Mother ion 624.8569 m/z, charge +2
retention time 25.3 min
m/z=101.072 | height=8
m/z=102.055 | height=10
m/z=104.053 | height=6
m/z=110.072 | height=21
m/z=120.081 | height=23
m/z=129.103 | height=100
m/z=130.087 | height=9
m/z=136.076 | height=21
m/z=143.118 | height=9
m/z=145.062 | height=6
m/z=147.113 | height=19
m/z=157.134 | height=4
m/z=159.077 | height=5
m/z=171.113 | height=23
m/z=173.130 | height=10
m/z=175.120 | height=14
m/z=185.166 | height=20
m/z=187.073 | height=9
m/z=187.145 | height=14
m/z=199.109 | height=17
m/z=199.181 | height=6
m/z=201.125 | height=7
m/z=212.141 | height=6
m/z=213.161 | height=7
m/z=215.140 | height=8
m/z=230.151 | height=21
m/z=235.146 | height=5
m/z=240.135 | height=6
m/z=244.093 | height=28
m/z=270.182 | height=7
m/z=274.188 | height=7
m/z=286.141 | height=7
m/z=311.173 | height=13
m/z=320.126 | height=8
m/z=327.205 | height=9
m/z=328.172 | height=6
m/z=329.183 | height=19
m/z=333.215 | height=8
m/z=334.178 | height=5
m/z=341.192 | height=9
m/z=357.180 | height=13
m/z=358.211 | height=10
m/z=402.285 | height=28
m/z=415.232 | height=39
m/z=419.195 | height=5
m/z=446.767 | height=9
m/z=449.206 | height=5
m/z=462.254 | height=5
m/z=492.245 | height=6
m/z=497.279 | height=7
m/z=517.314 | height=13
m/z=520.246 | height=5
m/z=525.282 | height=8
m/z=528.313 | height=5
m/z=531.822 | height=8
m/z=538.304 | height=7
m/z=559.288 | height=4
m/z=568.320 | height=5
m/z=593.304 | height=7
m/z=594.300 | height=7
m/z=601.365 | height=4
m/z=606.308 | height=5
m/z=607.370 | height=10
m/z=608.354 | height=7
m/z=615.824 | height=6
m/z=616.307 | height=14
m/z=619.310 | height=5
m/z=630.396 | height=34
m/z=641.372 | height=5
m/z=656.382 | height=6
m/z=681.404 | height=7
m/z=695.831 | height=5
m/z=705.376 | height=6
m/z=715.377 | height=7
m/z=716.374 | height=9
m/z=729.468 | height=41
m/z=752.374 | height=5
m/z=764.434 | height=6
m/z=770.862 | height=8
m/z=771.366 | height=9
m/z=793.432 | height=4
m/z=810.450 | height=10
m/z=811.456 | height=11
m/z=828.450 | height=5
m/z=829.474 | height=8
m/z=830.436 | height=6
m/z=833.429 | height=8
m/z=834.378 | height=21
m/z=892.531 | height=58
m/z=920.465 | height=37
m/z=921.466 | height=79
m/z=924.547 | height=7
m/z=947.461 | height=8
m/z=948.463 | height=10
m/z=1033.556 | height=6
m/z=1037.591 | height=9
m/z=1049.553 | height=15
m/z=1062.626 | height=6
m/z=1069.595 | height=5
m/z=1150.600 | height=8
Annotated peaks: 147.113 = y1 | 402.285 = y3 | 517.314 = y4 | 630.396 = y5 | 729.468 = y6 | 892.531 = y7 | 446.767 = y7++ | 1062.626 = y9 | 531.822 = y9++ | 187.073 = b2 | 244.093 = b3 | 357.180 = b4 | 520.246 = b5 | 619.310 = b6 | 129.103 = y1-H2O | 130.087 = y1-NH3 | 159.077 = a2 | 329.183 = a4 | 492.245 = a5 | 286.141 = int. DGL | 334.178 = int. GLY | 449.206 = int. DGLY | 136.076 = Y immonium
Candidate: ADGLYVLDVRK (99%)
PTMs: none
Molecular formula: C56H93N15O17
Calculated mass: 1247.6874 Da
Mass error: +9.5 ppm
Cleavages seen: 8 of 10
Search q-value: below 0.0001
Source protein: Small ribosomal subunit protein uS2 (rps2, Q6LZG2)
Residues the ladder does not order: A1-D2, V9-R10

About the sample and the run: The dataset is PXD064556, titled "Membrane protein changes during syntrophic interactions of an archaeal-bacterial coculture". Species in the dataset: Nitratidesulfovibrio vulgaris str. Hildenborough and Methanococcus maripaludis S2. Sample details: material: whole cells; medium: CCMA medium, anaerobic, 37 °C; time: stationary phase. Digest: trypsin. Run on Orbitrap Exploris 480, fragmented with HCD.